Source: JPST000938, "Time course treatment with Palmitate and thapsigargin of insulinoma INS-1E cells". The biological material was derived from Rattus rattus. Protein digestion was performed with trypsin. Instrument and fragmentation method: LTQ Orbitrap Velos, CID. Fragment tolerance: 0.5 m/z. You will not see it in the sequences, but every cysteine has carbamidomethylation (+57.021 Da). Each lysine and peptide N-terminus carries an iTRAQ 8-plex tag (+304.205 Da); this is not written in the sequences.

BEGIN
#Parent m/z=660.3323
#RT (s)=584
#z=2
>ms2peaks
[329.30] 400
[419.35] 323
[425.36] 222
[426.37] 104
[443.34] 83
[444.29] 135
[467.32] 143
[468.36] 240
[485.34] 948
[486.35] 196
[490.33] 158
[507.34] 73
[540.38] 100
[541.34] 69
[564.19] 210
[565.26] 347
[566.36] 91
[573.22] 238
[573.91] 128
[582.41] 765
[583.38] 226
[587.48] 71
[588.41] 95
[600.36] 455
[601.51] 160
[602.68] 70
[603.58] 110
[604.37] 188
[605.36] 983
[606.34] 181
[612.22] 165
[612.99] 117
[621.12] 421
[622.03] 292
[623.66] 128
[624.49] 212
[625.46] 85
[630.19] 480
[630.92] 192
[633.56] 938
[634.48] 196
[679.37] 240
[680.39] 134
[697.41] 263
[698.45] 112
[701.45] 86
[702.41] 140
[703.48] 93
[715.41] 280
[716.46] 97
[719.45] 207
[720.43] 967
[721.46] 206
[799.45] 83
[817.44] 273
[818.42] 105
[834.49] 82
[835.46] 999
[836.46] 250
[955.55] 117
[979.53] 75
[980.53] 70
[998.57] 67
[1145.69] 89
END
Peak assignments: 329.30 is y3 +GPR; 485.34 is y4 +R; 600.36 is y5 +D; 715.41 is y6 +D; 419.35 is b1 +N; 490.33 is b2 +A; 605.36 is b3 +D; 720.43 is b4 +D; 835.46 is b5 +D; 1145.69 is b8 +RGP; 468.36 is y4-NH3; 697.41 is y6-H2O; 587.48 is b3-H2O; 588.41 is b3-NH3; 702.41 is b4-H2O; 817.44 is b5-H2O; 486.35 is y4 13C; 601.51 is y5 13C; 606.34 is b3 13C; 698.45 is y6-H2O 13C; 716.46 is y6 13C; 721.46 is b4 13C; 836.46 is b5 13C
Ranking:
  NADDDRGPR (0.99)
Modified residues: only the fixed ones
Formula: C45[13C]7H86N19[15N]O20
Calculated mass: 1318.6532 Da
Backbone bonds with an ion: 7 of 8
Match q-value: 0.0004
Source protein: Eukaryotic translation initiation factor 3 subunit A (Eif3a, Q1JU68)
Residues: 1072-1080
Neutral mass: 1318.650 Da
Order not fixed by the main ion series: G7-P8